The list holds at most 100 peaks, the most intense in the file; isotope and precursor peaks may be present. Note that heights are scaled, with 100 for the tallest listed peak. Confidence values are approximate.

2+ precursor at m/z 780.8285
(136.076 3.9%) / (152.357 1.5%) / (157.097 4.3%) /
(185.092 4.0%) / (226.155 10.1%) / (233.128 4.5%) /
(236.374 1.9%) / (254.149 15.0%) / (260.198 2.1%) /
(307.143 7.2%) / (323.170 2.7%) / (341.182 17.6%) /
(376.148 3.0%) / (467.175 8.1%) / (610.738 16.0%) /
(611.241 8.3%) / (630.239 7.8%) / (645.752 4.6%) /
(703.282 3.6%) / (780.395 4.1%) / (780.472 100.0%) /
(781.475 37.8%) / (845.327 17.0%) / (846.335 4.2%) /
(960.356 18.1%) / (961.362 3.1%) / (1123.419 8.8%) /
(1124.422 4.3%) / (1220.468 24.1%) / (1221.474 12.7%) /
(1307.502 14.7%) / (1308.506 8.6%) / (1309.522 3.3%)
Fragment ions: y2 +C[Carbamidomethyl]K 307.143, y3 +C[Carbamidomethyl] 467.175, y4 +Y 630.239, y7 +GGT 845.327, y8 +D 960.356, y9 +Y 1123.419, y10 +P 1220.468, y10^2 610.738, y11 +S 1307.502, b2 +K[Formyl]P 254.149, b3 +S 341.182, b3-H2O 323.170, a2 226.155, int PS-CO 157.097, int PS 185.092, int PYD 376.148, Y immonium 136.076, y10^2 M+1 611.241, y7 M+1 846.335, y8 M+1 961.362, y9 M+1 1124.422, y10 M+1 1221.474, y11 M+1 1308.506
Best hit: K[Formyl]PSPYDGGTYC[Carbamidomethyl]C[Carbamidomethyl]K (very likely)
Modified residues: formylation on K1, carbamidomethylation on C11 and carbamidomethylation on C12 | Elemental formula: C66H97N17O23S2 | Calculated monoisotopic mass: 1559.6385 Da | Intensity explained: 58% | Backbone bonds with an ion: 8 of 12 | Source protein: Myosin-binding protein C, slow-type (Mybpc1, A0A571BEN1) | Neutral mass: 1559.642 Da | Residues whose order the peaks leave open: K1-P2, G7-T9, C12-K13

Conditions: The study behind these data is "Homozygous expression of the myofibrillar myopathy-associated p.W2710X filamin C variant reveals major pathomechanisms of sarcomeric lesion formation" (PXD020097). The specimen is from Mus musculus. Experimental condition: material: soleus muscle fiber sarcoplasm, laser-microdissected; extract: tryptic digest. The peptides result from digestion with trypsin. Spectra were acquired on Q Exactive.